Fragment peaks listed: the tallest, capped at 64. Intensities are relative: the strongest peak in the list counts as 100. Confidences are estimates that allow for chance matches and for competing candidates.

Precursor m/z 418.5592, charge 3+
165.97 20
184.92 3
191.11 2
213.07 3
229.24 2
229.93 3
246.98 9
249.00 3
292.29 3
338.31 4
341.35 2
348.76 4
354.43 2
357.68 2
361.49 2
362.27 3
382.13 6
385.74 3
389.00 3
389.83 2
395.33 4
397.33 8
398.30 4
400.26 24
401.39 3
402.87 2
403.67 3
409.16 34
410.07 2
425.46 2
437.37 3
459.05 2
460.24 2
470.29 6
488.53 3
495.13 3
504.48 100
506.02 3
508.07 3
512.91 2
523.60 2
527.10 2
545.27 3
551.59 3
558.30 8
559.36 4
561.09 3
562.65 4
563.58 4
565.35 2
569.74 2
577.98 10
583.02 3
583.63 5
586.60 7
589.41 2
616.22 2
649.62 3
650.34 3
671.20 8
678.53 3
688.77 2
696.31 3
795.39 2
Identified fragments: 341.35 y3 +HGK, 470.29 y4 +E, 696.31 y6 +LL, 795.39 y7 +V, 504.48 y9 2+ +PD, 577.98 y10 2+ +M[Oxidation], 246.98 b2 +VM[Oxidation], 558.30 b5 +PDV
Putative IDs:
1. VM[Oxidation]PDVLLEHGK (near certain)
Molecular formula: C55H92N14O17S | Precursor mass error: +5.7 ppm | Matched intensity: 37% | Bonds covered: 6 of 10 | Residues whose order the peaks leave open: P3-D4, H9-K11

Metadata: The sample: organism: Thraustochytrium sp; strain: ATCC 26185; material: cells; treatment: NaCl 0 g/L. Cleaved with trypsin. The spectra were recorded with CID fragmentation. The fragment scans are low resolution (about ±0.5 m/z).